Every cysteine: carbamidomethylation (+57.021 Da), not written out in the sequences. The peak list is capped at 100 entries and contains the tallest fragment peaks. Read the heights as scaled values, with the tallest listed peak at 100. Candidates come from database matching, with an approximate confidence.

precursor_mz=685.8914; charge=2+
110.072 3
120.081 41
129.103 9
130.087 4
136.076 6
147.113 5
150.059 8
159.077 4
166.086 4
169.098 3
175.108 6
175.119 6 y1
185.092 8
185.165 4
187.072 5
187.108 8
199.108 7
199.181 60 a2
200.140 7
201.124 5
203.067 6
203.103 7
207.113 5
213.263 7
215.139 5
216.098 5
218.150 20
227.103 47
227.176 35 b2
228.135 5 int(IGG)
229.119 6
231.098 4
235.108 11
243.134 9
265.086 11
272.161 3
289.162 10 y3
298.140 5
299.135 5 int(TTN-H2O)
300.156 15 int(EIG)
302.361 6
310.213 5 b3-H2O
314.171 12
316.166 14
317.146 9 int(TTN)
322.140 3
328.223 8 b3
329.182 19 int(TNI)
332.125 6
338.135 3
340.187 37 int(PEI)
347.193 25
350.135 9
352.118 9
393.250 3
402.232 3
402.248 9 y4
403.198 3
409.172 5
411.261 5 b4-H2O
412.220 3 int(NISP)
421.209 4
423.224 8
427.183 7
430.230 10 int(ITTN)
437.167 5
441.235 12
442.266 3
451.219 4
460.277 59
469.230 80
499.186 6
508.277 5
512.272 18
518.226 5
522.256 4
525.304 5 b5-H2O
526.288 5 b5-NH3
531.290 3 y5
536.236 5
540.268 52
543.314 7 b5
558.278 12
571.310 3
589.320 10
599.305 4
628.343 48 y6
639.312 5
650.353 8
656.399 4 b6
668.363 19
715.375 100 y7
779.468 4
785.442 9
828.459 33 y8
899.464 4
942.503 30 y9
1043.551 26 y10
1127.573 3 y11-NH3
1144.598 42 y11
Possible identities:
* LITTNISPEIGGR, 90%
Theoretical neutral mass: 1369.7565 Da
Precursor mass error: +8.5 ppm
Backbone bonds with an ion: 10 of 12
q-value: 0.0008
Neutral mass: 1369.768 Da
Order taken from the database: none

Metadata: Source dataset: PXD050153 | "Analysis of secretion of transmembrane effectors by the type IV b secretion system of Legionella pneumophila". Organism(s): Legionella pneumophila. Protein digestion was performed with trypsin. The fragmentation method was HCD, and the measurements were made on Q Exactive.